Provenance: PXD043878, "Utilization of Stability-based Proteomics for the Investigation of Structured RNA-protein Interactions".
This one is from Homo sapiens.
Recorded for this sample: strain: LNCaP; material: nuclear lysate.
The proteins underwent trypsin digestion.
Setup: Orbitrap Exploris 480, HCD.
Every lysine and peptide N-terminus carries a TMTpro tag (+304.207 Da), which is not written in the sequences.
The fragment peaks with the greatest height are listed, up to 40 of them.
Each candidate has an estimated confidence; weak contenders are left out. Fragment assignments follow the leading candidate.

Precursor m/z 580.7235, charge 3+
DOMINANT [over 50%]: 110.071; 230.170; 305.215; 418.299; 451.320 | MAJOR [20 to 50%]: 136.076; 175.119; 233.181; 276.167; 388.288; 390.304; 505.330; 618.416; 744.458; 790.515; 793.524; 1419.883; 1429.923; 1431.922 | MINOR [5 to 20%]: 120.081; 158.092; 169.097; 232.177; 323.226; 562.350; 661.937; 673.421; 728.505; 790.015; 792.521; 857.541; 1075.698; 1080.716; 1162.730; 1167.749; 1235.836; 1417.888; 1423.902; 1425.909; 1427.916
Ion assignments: 305.215 tag ion; 418.299 b1; 451.320 y1; 390.304 a1; 505.330 b2; 744.458 b5; 618.416 y6++; 673.421 b4; 857.541 b6; 661.937 y7++; 1235.836 y6
Possible identities:
#1 ISPAALKK [0.99]
Modified residues: only the fixed ones; Error: -0.2 ppm; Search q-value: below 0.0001; Taxon: Homo sapiens; Precursor neutral mass: 1739.149 Da; Order taken from the database: P3-A4